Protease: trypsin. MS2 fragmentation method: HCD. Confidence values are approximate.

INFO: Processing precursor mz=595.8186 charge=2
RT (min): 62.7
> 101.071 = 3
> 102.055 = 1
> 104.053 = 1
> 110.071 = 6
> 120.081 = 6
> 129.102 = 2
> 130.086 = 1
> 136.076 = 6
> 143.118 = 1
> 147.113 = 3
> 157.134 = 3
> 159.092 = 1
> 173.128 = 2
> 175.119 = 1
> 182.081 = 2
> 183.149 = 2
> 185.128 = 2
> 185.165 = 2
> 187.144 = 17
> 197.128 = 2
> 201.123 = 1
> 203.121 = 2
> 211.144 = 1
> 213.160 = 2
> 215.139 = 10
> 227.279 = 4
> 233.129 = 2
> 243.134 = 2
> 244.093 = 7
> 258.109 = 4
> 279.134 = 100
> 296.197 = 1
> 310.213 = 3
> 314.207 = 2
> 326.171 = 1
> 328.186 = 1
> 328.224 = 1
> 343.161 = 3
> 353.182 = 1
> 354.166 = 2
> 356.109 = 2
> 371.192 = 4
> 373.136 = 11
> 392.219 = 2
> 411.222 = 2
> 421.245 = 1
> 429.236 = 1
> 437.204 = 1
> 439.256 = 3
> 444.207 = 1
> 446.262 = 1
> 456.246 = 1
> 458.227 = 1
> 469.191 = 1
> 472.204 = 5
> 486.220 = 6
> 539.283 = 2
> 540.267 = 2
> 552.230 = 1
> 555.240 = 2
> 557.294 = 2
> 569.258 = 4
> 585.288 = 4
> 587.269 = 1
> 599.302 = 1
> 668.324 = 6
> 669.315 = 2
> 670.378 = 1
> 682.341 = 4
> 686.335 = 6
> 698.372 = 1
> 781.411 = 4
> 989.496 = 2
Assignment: TIVDQELLPY
Est. probability: 99%
Elemental formula: C55H87N11O18; Bond coverage: 8 of 9; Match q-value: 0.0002
Annotated peaks: y2+ (279.134) | a2+ (187.144) | int DQE (373.136) | b2+ (215.139) | int DQ (244.093) | b6-H2O+ (668.324) | int DQEL (486.220) | Imm-Y (136.076) | b6+ (686.335) | int VDQE (472.204) | int QE (258.109) | b7-H2O+ (781.411) | int QEL (371.192) | int VDQ (343.161) | Imm-Q (101.071) | int IV-CO (185.165) | b5+ (557.294) | int EL (243.134) | y1+ (182.081) | b2-H2O+ (197.128) | y3+ (392.219) | b3+ (314.207) | b6-NH3+ (669.315) | b4-H2O+ (411.222) | b5-NH3+ (540.267) | b5-H2O+ (539.283) | int LP-CO (183.149) | int IV (213.160) | int IVD (328.186) | int QEL-H2O (353.182) | b4+ (429.236) | int IVDQ (456.246) | int LP (211.144) | b3-H2O+ (296.197) | Imm-E (102.055)